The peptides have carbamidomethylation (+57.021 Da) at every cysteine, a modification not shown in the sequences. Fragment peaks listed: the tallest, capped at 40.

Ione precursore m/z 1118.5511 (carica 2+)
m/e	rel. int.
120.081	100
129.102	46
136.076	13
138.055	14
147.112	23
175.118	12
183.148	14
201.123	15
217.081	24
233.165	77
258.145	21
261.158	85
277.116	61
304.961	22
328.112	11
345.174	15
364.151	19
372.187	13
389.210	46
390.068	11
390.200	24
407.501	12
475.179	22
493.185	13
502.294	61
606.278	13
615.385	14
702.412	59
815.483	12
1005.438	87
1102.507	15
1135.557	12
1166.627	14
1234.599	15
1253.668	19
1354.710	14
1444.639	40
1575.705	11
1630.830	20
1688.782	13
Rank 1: LFESEFETSSTYISILNQK
Chance of being right: 0.99
Other contenders: none found
Modified residues: none
Elemental formula: C101H154N22O35
Monoisotopic mass: 2235.0947 Da
Mass error: -3.2 ppm
Share of listed intensity explained: 70%
Bond coverage: 12 of 18
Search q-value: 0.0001
Source protein: DmX-like protein 2 (Dmxl2, Q8BPN8)
Peak annotations: {"y1": 147.112, "y3": 389.210, "y4": 502.294, "y5": 615.385, "y6": 702.412, "y7": 815.483, "y10": 1166.627, "y11": 1253.668, "y12": 1354.710, "y14": 1630.830, "b2": 261.158, "b3": 390.200, "b5": 606.278, "y1-H2O": 129.102, "y2-NH3": 258.145, "b3-H2O": 372.187, "a2": 233.165, "internal IS": 201.123, "internal ES": 217.081, "internal FE": 277.116, "internal FES": 364.151, "imm(F)": 120.081, "imm(Y)": 136.076}

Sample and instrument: The analysed material came from Mus musculus. Conditions of this sample: material: male germ cells; fraction: fraction 3. The peptides result from digestion with trypsin. The peptide ions were fragmented by HCD; the mass spectrometer was Q Exactive HF.